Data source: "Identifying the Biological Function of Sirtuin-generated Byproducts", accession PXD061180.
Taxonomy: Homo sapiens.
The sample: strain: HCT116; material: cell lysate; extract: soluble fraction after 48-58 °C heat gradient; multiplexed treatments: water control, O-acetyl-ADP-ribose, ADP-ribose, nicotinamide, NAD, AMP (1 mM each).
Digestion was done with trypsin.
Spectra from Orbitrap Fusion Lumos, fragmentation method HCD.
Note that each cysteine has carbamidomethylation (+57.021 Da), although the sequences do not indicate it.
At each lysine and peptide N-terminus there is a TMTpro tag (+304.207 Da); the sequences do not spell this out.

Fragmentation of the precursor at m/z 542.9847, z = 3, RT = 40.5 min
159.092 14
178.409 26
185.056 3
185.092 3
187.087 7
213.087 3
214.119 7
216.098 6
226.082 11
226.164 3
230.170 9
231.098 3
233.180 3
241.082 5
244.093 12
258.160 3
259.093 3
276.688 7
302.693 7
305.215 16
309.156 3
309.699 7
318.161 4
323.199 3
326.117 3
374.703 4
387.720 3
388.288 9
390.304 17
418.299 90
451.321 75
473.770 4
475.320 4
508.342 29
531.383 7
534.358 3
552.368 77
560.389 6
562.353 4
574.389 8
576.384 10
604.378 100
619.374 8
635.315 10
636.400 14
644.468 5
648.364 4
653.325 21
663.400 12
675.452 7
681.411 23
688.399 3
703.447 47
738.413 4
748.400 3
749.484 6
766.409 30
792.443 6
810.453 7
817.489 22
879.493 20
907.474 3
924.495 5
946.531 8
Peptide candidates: {"IWVNEETK": 0.99}
PTMs: only the fixed ones
Chemical formula: C62[13C]14H121N13[15N]4O21
Theoretical neutral mass: 1625.9274 Da
Mass error: +3.0 ppm
Protein match: Dipeptidyl peptidase 9 (DPP9, Q86TI2)
Protein's organism: Homo sapiens
Precursor neutral mass: 1625.932 Da
Residues whose order the peaks leave open: none
Fragment annotation:
- y1, 451.321
- y1²⁺, 226.164
- y2, 552.368
- y2²⁺, 276.688
- y3, 681.411
- y4, 810.453
- y5, 924.495
- b1, 418.299
- b2, 604.378
- b3, 703.447
- b4, 817.489
- b5, 946.531
- y2-H2O, 534.358
- y3-H2O, 663.400
- y4-H2O, 792.443
- y5-NH3, 907.474
- a1, 390.304
- a2, 576.384
- a3, 675.452
- internal ET-H2O, 213.087
- internal VN, 214.119
- internal NE-CO, 216.098
- internal NE-H2O, 226.082
- internal ET, 231.098
- internal EE-H2O, 241.082
- internal NE, 244.093
- internal EE, 259.093
- immonium W, 159.092
- tag ion, 305.215